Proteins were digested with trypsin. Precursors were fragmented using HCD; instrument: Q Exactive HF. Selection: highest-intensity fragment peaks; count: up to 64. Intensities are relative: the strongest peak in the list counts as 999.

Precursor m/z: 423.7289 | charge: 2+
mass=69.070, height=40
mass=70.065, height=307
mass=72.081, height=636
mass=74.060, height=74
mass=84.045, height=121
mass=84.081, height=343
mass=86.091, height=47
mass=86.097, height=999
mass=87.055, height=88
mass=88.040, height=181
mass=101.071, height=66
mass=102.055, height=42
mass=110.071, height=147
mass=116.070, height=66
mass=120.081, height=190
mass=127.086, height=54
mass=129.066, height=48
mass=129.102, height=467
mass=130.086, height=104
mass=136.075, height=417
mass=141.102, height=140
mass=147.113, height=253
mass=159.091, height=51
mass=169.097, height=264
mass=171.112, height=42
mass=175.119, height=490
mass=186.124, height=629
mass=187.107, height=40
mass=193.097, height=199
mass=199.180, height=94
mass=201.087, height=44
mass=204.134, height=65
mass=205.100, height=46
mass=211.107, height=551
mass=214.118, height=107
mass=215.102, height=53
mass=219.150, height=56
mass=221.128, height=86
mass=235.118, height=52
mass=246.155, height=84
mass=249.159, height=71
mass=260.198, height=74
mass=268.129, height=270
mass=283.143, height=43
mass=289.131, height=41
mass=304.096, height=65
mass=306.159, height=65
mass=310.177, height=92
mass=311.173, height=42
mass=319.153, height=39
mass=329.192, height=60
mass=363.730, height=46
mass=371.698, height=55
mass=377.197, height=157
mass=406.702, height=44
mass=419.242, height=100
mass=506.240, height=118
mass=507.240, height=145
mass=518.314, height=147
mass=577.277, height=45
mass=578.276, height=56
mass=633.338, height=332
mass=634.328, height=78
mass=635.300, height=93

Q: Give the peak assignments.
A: 72.081 imm(V) | 86.097 imm(L/I) | 87.055 a1 | 88.040 imm(D) | 175.119 y1 | 186.124 a2 | 214.118 b2 | 289.131 y2-NH3 | 306.159 y2 | 419.242 y3 | 518.314 y4 | 633.338 y5

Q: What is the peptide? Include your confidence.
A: NVDVLMR
Certainty: firm, 99%

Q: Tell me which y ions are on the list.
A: y1, y2, y3, y4 and y5.

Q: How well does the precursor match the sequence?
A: The theoretical m/z is 423.7287, which gives an error of +0.4 ppm.

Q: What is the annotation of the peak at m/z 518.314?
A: That's y4 at m/z 518.314, in other words the last 4 residues (VLMR), charge 1+.

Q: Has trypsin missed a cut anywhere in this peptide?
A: No.